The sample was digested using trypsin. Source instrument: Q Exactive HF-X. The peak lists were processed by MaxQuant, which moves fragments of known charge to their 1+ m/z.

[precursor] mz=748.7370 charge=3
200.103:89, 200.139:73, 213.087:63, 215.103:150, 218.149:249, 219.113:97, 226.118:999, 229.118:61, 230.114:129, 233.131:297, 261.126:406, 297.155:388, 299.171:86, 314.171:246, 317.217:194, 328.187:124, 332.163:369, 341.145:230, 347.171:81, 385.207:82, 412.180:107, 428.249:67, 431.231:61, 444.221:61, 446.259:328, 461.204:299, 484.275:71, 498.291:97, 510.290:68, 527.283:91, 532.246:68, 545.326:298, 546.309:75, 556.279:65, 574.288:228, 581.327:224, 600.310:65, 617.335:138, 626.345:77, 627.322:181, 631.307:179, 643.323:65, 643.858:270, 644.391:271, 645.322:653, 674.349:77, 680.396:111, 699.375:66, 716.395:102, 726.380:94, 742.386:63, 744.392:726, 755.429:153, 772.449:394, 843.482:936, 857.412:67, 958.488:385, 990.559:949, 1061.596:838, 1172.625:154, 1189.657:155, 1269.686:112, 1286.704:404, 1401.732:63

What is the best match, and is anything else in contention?
M(ox)LAELAVVDPQAFAQVVEVAK [99%]

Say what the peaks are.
{"218.15": "y2", "317.22": "y3", "446.26": "y4", "545.33": "y5", "644.39": "y6", "772.45": "y7", "843.48": "y8", "990.56": "y9", "1061.60": "y10", "1189.66": "y11", "1286.70": "y12", "643.86": "y12²⁺", "261.13": "b2", "332.16": "b3", "461.20": "b4", "574.29": "b5", "645.32": "b6", "744.39": "b7", "958.49": "b9", "200.14": "y2-H2O", "428.25": "y4-H2O", "755.43": "y7-NH3", "1172.63": "y11-NH3", "1269.69": "y12-NH3", "742.39": "y14-NH3²⁺", "510.29": "b5-CH4SO", "556.28": "b5-H2O", "581.33": "b6-CH4SO", "680.40": "b7-CH4SO", "726.38": "b7-H2O", "233.13": "a2", "716.40": "a7", "200.10": "internal-QA", "213.09": "internal-DP", "215.10": "internal-VD", "219.11": "internal-AF", "226.12": "internal-PQ", "229.12": "internal-VE", "297.16": "internal-PQA", "299.17": "internal-AQV", "314.17": "internal-LAE", "328.19": "internal-VVE", "341.15": "internal-DPQ", "347.17": "internal-QAF", "385.21": "internal-AELA", "412.18": "internal-DPQA", "444.22": "internal-PQAF"}

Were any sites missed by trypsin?
None.

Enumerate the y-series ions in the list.
y2, y3, y4, y5, y6, y7, y8, y9, y10, y11 and y12.

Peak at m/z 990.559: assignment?
m/z 990.559: y9, the last 9 residues (FAQVVEVAK), charge 1+.